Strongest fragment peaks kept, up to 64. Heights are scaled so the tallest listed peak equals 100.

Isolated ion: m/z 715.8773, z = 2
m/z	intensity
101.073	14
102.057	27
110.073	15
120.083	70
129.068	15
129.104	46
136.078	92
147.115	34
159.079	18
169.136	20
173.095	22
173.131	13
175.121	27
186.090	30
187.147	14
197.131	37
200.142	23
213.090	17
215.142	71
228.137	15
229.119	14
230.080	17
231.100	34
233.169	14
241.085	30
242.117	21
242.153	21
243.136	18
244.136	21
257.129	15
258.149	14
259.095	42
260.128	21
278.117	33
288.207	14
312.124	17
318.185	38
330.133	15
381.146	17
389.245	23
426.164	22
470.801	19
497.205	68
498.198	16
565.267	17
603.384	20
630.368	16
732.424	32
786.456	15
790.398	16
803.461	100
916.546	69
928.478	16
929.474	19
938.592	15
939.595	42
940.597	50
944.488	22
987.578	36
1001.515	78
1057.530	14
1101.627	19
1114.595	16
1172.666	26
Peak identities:
m/z 102.06: a1
m/z 129.10: y1-H2O
m/z 147.12: y1
m/z 231.10: a2
m/z 241.09: b2-H2O
m/z 257.13: internal ANA
m/z 258.15: y2-H2O
m/z 259.10: b2
m/z 312.12: b3-H2O
m/z 330.13: b3
m/z 389.25: y3
m/z 426.16: b4-H2O
m/z 497.21: b5-H2O
m/z 603.38: y5
m/z 732.42: y6
m/z 803.46: y7
m/z 916.55: y8
m/z 987.58: y9
m/z 1101.63: y10
m/z 1172.67: y11
Call: EEANALAETLLEK, probability 0.90
Elemental formula: C61H103N15O24
Precursor error: +7.0 ppm
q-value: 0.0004
Organism: Carnobacterium maltaromaticum
Measured neutral mass: 1429.740 Da
Residues whose order the peaks leave open: T9-L10, L11-E12

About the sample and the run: Sample details: material: bacterial cells; medium: meat simulation medium; time: exponential growth phase. The enzyme used for digestion was trypsin. These are HCD spectra acquired on Q Exactive HF-X.